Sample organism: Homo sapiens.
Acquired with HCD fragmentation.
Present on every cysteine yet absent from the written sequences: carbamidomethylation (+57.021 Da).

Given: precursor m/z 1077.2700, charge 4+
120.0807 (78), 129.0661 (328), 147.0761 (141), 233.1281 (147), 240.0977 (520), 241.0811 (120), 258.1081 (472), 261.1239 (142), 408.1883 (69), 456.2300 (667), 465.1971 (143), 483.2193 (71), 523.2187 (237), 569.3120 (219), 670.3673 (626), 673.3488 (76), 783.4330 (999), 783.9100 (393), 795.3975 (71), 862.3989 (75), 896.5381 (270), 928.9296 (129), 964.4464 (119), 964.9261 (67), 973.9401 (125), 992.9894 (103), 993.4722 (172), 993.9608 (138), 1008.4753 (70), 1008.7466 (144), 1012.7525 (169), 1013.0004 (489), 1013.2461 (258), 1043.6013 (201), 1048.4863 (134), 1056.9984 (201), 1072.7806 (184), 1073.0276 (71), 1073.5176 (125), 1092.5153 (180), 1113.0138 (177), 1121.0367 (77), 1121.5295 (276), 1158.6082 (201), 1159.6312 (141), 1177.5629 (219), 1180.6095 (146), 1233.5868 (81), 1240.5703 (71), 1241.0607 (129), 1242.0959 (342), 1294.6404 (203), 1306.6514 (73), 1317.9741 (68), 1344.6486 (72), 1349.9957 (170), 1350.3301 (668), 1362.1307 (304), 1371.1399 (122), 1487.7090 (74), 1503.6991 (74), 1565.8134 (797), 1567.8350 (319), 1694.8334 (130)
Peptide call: EQPAGGAEGFHLHGVQEN[Deamidated]SPAQQAGLEPYFDFIITIGHSR [uncertain] or EQPAGGAEGFHLHGVQ[Deamidated]ENSPAQQAGLEPYFDFIITIGHSR [outside chance] or EQPAGGAEGFHLHGVQENSPAQQAGLEPYFDFIITIGHSR picked at isotope +1 [outside chance]
Protein: Golgi reassembly-stacking protein 1 (GORASP1, Q9BQQ3)
Position in protein: 8-47
Measured neutral mass: 4305.051 Da
Interpreted peaks for the first candidate:
  783.4330 y7
  1565.8134 y13
  1350.3301 y38³⁺
  456.2300 y4
  670.3673 y6
  240.0977 b2-H2O
  1013.0004 y38⁴⁺
  258.1081 b2
  129.0661 internal-AG
  1362.1307 b27-H2O²⁺
  896.5381 y8
  1013.2461 y38⁴⁺ 13C
  523.2187 b6-NH3
  569.3120 y5
  1158.6082 y10
  1043.6013 y9
  1072.7806 parent-H2O⁴⁺
  1113.0138 b22-H2O²⁺
  233.1281 internal-PY-CO
  1180.6095 y21²⁺
  261.1239 internal-PY
  1694.8334 y14
  1241.0607 b25-H2O²⁺
  973.9401 b19²⁺
  1371.1399 b27²⁺
  241.0811 b2-NH3
  120.0807 immonium F
  1487.7090 b15
  1073.0276 parent-NH3⁴⁺
  483.2193 b5
  408.1883 b4-H2O
  1317.9741 y37³⁺
  964.9261 b19-H2O²⁺